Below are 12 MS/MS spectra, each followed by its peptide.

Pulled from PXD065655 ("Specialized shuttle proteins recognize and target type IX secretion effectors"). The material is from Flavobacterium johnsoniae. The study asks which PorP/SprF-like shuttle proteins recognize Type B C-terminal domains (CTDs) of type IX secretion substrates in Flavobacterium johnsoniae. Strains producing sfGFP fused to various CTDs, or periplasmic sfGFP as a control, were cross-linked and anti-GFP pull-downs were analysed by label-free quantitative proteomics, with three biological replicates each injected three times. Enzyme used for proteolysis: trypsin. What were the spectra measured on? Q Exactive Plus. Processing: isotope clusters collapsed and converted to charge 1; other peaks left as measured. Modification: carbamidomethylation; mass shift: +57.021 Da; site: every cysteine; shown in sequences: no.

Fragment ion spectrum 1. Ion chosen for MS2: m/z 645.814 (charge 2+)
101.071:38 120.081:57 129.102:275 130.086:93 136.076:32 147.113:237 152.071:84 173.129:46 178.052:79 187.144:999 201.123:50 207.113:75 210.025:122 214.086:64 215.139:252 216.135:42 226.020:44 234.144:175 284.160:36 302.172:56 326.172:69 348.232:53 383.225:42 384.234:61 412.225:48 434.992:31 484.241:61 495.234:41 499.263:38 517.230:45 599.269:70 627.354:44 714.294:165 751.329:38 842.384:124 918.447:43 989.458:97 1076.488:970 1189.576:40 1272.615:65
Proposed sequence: TIWGDHDRYK
Posterior probability: 0.90
Formula: C58H83N17O17
Calculated mass: 1289.6153 Da
Protein's organism: Flavobacterium johnsoniae
Peaks accounted for: 129.102 is y1-H2O | 130.086 is y1-NH3 | 136.076 is immonium Y | 147.113 is y1 | 187.144 is a2 | 215.139 is b2 | 1076.488 is y8 | 1189.576 is y9

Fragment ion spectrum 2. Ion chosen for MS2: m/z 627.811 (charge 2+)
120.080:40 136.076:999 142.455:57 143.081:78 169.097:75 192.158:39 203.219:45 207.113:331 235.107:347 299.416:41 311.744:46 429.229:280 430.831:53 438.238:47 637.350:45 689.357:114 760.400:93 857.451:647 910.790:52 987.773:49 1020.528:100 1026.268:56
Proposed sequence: YAYPAWVEGAK
Posterior probability: 0.90
Formula: C61H83N13O16
Calculated mass: 1253.6081 Da
Peaks accounted for: 136.076 is immonium Y | 169.097 is int PA | 207.113 is a2 | 235.107 is b2 | 429.229 is y8++ | 689.357 is y6 | 760.400 is y7 | 857.451 is y8

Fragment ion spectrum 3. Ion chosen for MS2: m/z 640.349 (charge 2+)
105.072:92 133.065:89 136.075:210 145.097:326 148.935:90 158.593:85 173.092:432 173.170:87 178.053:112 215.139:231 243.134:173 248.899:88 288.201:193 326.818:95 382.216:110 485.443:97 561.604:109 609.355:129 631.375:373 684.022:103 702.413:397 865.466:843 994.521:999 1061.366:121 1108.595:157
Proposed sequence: TAIEYALTELR
Posterior probability: 0.99
Formula: C57H94N14O19
Calculated mass: 1278.6820 Da
Protein's organism: Flavobacterium johnsoniae
Peaks accounted for: 136.075 is immonium Y | 145.097 is a2 | 173.092 is b2 | 215.139 is int LT | 243.134 is int IE | 288.201 is y2 | 631.375 is y5 | 702.413 is y6 | 865.466 is y7 | 994.521 is y8

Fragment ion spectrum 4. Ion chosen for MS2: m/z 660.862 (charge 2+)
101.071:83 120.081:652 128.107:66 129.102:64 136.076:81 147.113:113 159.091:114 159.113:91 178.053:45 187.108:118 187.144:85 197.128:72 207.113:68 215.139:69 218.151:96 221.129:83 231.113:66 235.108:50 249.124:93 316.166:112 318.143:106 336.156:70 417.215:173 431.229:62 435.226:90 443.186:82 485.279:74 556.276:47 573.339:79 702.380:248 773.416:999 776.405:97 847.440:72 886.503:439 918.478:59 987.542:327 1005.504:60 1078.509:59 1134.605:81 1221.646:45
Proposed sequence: VSFTIAENQIAK
Posterior probability: 0.99
Formula: C59H97N15O19
Calculated mass: 1319.7085 Da
Peaks accounted for: 101.071 is immonium Q | 120.081 is immonium F | 129.102 is y1-H2O | 147.113 is y1 | 159.113 is a2 | 187.108 is b2 | 187.144 is int TI-CO | 197.128 is int TI-H2O | 207.113 is int SF-CO | 215.139 is int TI | 218.151 is y2 | 221.129 is int FT-CO | 231.113 is int FT-H2O | 235.108 is int SF | 249.124 is int FT | 316.166 is b3-H2O | 318.143 is int SFT-H2O | 336.156 is int SFT | 417.215 is b4-H2O | 435.226 is b4 | 443.186 is int AENQ | 485.279 is y9-H2O++ | 573.339 is y5 | 702.380 is y6 | 773.416 is y7 | 886.503 is y8 | 987.542 is y9 | 1134.605 is y10 | 1221.646 is y11

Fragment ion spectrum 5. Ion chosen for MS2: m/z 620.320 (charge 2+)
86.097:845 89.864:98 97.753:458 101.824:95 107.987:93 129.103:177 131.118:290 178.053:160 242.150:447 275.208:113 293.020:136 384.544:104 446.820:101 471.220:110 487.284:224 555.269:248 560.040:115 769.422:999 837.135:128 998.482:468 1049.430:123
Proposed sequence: IQNDPANPDKK
Posterior probability: 0.90
Formula: C52H86N16O19
Calculated mass: 1238.6255 Da
Peaks accounted for: 86.097 is immonium L/I | 129.103 is y1-H2O | 242.150 is b2 | 275.208 is y2 | 471.220 is b4 | 487.284 is y4 | 555.269 is y10-NH3++ | 769.422 is y7 | 998.482 is y9

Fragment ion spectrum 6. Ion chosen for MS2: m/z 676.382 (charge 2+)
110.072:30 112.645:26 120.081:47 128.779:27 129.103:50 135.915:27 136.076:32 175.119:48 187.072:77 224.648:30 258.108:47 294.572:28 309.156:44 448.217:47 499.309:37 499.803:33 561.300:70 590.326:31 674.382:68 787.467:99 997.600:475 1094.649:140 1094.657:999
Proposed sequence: ADAPPLLLITGDR
Posterior probability: 0.99
Formula: C60H102N16O19
Calculated mass: 1350.7507 Da
Peaks accounted for: 175.119 is y1 | 187.072 is b2 | 258.108 is b3 | 448.217 is y4 | 499.309 is y9++ | 561.300 is y5 | 674.382 is y6 | 787.467 is y7 | 997.600 is y9 | 1094.657 is y10

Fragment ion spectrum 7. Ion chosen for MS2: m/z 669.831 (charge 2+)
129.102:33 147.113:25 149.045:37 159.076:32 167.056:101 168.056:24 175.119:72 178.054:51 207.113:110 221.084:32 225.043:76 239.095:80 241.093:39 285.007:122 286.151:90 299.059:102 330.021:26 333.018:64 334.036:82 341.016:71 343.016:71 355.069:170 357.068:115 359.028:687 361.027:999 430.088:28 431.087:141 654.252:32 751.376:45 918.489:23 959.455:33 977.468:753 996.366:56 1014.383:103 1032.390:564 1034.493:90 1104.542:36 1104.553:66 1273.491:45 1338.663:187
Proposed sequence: SFGEDKVNVSEK
Posterior probability: 0.90
Formula: C57H91N15O22
Calculated mass: 1337.6463 Da
Protein's organism: Flavobacterium johnsoniae
Peaks accounted for: 129.102 is y1-H2O | 147.113 is y1 | 207.113 is a2 | 918.489 is y8 | 959.455 is b9-NH3 | 1104.553 is y10

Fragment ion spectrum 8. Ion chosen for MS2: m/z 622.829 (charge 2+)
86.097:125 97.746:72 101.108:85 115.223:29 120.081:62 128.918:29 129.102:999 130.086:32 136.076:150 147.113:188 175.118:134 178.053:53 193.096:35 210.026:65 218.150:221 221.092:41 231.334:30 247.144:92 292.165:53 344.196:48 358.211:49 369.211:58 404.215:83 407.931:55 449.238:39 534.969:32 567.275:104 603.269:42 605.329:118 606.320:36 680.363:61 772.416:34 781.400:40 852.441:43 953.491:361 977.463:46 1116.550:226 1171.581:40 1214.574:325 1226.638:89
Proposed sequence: KYTATIYADAK
Posterior probability: 0.99
Formula: C57H89N13O18
Calculated mass: 1243.6449 Da
Peaks accounted for: 86.097 is immonium L/I | 101.108 is a1 | 129.102 is y1-H2O | 130.086 is y1-NH3 | 136.076 is immonium Y | 147.113 is y1 | 218.150 is y2 | 292.165 is b2 | 404.215 is y4 | 449.238 is int ATIY | 567.275 is y5 | 680.363 is y6 | 781.400 is y7 | 852.441 is y8 | 953.491 is y9 | 1116.550 is y10

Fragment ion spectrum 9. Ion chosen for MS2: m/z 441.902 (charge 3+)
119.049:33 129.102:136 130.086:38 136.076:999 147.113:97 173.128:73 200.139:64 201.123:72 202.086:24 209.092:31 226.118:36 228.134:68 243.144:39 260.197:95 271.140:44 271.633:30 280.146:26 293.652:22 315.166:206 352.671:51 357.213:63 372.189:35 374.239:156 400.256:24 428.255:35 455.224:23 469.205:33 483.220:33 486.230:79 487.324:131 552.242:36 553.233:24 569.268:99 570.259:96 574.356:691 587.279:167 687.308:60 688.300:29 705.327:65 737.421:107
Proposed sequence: NKENTYSLNIK
Posterior probability: 0.99
Formula: C57H94N16O20
Calculated mass: 1322.6830 Da
Protein's organism: Flavobacterium johnsoniae
Peaks accounted for: 129.102 is y1-H2O | 130.086 is y1-NH3 | 136.076 is immonium Y | 147.113 is y1 | 173.128 is int SL-CO | 200.139 is int LN-CO | 201.123 is int SL | 226.118 is b2-NH3 | 228.134 is int LN | 243.144 is b2 | 260.197 is y2 | 315.166 is int SLN | 357.213 is y3-NH3 | 372.189 is b3 | 374.239 is y3 | 469.205 is b4-NH3 | 486.230 is b4 | 487.324 is y4 | 569.268 is b5-H2O | 574.356 is y5 | 587.279 is b5 | 737.421 is y6

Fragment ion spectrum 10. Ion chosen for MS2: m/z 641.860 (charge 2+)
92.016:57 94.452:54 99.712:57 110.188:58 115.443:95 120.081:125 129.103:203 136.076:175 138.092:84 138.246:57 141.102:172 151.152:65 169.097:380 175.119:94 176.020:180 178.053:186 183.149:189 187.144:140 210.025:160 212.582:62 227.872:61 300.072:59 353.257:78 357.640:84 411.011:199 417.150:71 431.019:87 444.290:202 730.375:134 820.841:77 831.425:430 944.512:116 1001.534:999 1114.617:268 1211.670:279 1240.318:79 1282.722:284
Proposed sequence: APIGLTGNDGVIR
Posterior probability: 0.99
Formula: C55H95N17O18
Calculated mass: 1281.7041 Da
Protein's organism: Flavobacterium johnsoniae
Peaks accounted for: 141.102 is a2 | 169.097 is b2 | 175.119 is y1 | 444.290 is y4 | 730.375 is y7 | 831.425 is y8 | 944.512 is y9 | 1001.534 is y10 | 1114.617 is y11 | 1211.670 is y12

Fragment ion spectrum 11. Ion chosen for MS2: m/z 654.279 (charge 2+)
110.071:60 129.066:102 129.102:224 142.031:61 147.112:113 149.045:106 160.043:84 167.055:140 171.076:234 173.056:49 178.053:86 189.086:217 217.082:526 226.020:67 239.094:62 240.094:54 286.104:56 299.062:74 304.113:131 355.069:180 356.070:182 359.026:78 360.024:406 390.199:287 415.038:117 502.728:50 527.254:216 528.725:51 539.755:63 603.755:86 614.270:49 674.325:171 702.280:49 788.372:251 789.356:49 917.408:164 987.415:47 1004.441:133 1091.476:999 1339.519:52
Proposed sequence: TDSSENFHNEK
Posterior probability: 0.99
Formula: C53H78N16O23
Calculated mass: 1306.5426 Da
Protein's organism: Flavobacterium johnsoniae
Peaks accounted for: 110.071 is immonium H | 129.102 is y1-H2O | 147.112 is y1 | 189.086 is a2 | 217.082 is b2 | 286.104 is b3-H2O | 304.113 is b3 | 390.199 is y3 | 502.728 is y8++ | 527.254 is y4 | 603.755 is y10++ | 674.325 is y5 | 788.372 is y6 | 917.408 is y7 | 987.415 is y8-NH3 | 1004.441 is y8 | 1091.476 is y9

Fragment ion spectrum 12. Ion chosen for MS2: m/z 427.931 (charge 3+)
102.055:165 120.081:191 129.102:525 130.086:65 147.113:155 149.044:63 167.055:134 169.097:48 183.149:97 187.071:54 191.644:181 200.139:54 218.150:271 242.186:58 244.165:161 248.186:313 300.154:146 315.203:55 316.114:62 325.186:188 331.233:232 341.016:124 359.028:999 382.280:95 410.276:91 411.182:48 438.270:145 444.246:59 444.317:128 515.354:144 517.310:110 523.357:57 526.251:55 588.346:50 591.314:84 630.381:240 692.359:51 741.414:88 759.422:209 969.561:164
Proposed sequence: IKAPIEDALIAK
Posterior probability: 0.99
Formula: C59H104N14O17
Calculated mass: 1280.7704 Da
Protein's organism: Flavobacterium johnsoniae
Peaks accounted for: 102.055 is immonium E | 129.102 is y1-H2O | 130.086 is y1-NH3 | 147.113 is y1 | 200.139 is y2-H2O | 218.150 is y2 | 242.186 is b2 | 300.154 is int DAL | 316.114 is int EDA | 331.233 is y3 | 382.280 is a4 | 410.276 is b4 | 444.317 is y4 | 515.354 is y5 | 523.357 is b5 | 526.251 is int PIEDA | 630.381 is y6 | 741.414 is y7-H2O | 759.422 is y7 | 969.561 is y9